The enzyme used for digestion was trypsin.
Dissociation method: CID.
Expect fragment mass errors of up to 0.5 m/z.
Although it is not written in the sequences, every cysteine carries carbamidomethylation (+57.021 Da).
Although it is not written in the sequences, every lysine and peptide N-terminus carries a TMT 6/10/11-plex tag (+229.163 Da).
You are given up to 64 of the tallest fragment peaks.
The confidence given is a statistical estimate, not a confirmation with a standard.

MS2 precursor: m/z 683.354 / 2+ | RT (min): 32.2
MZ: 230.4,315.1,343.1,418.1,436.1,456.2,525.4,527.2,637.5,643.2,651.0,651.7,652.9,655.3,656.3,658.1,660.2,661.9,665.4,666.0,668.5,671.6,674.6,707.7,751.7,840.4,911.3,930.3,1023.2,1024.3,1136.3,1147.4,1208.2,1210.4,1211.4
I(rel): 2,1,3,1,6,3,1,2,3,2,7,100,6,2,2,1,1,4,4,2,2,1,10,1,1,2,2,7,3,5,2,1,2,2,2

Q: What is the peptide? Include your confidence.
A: {"ILAQCDSSSR": "99%"}

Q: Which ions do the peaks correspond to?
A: 930.3 -> b6; 436.1 -> y4; 343.1 -> b1; 1023.2 -> y9; 456.2 -> b2; 527.2 -> b3; 655.3 -> b4; 315.1 -> a1